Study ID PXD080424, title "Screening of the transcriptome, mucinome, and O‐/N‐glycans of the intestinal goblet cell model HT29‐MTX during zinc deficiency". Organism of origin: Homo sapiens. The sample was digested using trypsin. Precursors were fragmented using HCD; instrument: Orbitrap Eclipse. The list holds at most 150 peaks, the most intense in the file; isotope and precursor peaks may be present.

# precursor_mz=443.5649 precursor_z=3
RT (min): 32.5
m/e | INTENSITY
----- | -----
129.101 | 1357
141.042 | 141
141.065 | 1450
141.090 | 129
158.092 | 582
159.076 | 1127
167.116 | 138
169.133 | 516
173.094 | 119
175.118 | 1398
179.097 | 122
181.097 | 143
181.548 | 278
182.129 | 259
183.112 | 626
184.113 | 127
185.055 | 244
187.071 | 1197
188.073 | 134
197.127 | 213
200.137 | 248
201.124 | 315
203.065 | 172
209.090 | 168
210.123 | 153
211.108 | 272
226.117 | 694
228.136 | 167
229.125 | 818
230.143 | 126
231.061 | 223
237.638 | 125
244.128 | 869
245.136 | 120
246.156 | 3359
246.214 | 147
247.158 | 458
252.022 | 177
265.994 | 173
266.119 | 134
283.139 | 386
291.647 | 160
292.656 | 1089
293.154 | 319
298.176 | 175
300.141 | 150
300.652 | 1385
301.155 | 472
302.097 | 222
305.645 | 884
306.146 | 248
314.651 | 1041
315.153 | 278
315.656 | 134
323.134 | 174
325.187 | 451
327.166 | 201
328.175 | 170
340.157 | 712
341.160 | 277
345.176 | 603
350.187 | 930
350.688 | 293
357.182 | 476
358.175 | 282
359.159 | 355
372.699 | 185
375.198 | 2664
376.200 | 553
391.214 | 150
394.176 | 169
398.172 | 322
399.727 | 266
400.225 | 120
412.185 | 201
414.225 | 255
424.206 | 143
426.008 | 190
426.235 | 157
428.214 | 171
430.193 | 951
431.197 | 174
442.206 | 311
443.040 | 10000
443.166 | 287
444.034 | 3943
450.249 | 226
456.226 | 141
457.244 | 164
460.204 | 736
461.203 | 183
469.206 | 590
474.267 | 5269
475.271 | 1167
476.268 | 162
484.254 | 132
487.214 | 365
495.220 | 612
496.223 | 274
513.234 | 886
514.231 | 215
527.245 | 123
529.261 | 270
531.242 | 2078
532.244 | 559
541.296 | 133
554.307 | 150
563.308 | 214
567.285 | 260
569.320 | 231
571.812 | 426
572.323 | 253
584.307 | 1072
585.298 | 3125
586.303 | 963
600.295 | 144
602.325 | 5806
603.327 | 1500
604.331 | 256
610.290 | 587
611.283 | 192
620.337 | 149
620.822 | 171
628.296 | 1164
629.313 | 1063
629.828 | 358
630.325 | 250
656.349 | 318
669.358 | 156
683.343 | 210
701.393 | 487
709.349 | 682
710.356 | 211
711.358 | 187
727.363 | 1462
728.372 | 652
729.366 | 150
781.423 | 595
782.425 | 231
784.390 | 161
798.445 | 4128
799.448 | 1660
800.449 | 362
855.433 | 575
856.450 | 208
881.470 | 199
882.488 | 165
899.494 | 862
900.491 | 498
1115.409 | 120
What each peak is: 175.118 y1 | 246.156 y2 | 474.267 y4 | 237.638 y4^2 | 602.325 y5 | 784.390 y7 | 201.124 b2 | 727.363 b7 | 428.214 b8^2 | 158.092 y1-NH3 | 457.244 y4-NH3 | 585.298 y5-NH3 | 183.112 b2-H2O | 709.349 b7-H2O | 327.166 internal DTK-H2O | 345.176 internal DTK | 184.113 b2-H2O M+1 | 247.158 y2 M+1 | 475.271 y4 M+1 | 586.303 y5-NH3 M+1 | 603.327 y5 M+1 | 604.331 y5 M+2 | 710.356 b7-H2O M+1 | 711.358 b7-H2O M+2 | 728.372 b7 M+1
Likeliest peptide: TVDTKQ[-17.0265]AQDLAR (prob. 60%)
Measured neutral mass: 1327.673 Da